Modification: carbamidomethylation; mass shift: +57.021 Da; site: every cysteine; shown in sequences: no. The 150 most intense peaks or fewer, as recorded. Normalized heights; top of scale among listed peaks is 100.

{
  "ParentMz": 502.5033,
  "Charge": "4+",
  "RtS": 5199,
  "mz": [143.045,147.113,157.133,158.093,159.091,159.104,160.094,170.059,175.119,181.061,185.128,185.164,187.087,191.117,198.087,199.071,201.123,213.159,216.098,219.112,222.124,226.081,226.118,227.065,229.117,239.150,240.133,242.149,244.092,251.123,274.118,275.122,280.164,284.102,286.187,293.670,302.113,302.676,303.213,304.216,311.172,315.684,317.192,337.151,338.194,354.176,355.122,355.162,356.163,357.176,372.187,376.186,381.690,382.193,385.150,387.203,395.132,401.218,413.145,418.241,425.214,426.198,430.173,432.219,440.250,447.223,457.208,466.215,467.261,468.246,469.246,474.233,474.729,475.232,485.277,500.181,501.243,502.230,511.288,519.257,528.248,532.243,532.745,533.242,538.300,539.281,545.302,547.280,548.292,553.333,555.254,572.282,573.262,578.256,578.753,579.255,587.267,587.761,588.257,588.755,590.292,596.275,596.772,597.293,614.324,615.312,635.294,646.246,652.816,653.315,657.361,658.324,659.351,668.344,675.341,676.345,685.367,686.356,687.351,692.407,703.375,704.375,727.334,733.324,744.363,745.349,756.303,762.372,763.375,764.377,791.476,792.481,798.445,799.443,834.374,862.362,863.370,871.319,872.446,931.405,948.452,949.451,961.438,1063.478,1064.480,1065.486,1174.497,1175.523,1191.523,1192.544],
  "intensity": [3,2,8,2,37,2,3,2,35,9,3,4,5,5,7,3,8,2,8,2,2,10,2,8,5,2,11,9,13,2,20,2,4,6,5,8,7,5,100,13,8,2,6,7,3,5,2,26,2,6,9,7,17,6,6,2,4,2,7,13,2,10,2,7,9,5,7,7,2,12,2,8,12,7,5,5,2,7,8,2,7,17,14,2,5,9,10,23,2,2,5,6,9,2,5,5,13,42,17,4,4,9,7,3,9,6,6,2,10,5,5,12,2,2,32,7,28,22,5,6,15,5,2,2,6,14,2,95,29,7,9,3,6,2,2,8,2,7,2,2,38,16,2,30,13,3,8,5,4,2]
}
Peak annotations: 303.213 is y2, 762.372 is y6, 587.761 is y9-NH3 2+, 948.452 is y7, 159.091 is Imm-W, 175.119 is y1, 675.341 is y5, 1063.478 is y8, 763.375 is y6 M+1, 685.367 is b6-H2O, 355.162 is y8 3+, 547.280 is y4, 686.356 is b6-NH3, 274.118 is internal WS, 381.690 is y6 2+, 532.243 is y8 2+, 949.451 is y7 M+1, 703.375 is b6, 532.745 is y8 2+ M+1, 745.349 is y6-NH3, 418.241 is y3, 587.267 is y9-H2O 2+, 244.092 is internal QD, 1064.480 is y8 M+1, 304.216 is y2 M+1, 474.729 is y7 2+, 468.246 is b4-NH3, 240.133 is b2-NH3, 652.816 is y10 2+, 372.187 is b3, 596.275 is y9 2+, 614.324 is b5-H2O, 242.149 is internal LQ, 201.123 is internal DI-CO, 216.098 is internal SQ, 157.133 is internal AL-CO, 596.772 is y9 2+ M+1, 302.113 is internal DW, 475.232 is y7 2+ M+1, 676.345 is y5 M+1, 764.377 is y6 M+2, 466.215 is y7-NH3 2+, 198.087 is internal SQ-H2O, 376.186 is internal DIF, 744.363 is y6-H2O, 382.193 is y6 2+ M+1, 357.176 is internal LQD, 798.445 is b7-H2O, 615.312 is b5-NH3, 191.117 is internal FA-CO, 704.375 is b6 M+1, 447.223 is internal DIFA, 229.117 is internal DI, 653.315 is y10 2+ M+1, 286.187 is y2-NH3, 354.176 is b3-H2O, 185.128 is internal AL, 1065.486 is y8 M+2, 160.094 is Imm-W M+1, 469.246 is b4-NH3 M+1, 799.443 is b7-H2O M+1, 158.093 is y1-NH3, 401.218 is y3-NH3, 275.122 is internal WS M+1, 467.261 is b4-H2O, 239.150 is b2-H2O, 533.242 is y8 2+ M+2, 219.112 is internal FA, 430.173 is internal QDW
Putative peptide: QKDIFALQDWSQEDKR
Estimated probability: 98%
Close rivals: n/a
Formula: C88H135N25O29
Calculated monoisotopic mass: 2005.9858 Da
Precursor error: -0.8 ppm
Intensity explained: 71%
Cleavages seen: 11 of 15
Measured neutral mass: 2005.984 Da

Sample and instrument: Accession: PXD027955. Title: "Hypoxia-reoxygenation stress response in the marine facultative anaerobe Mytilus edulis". Organism of origin: Mytilus edulis. The sample: material: digestive gland mitochondria; extract: phosphoprotein enrichment; treatment: normoxic control. Peptides were produced with trypsin as the protease. The mass spectrometer was Q Exactive.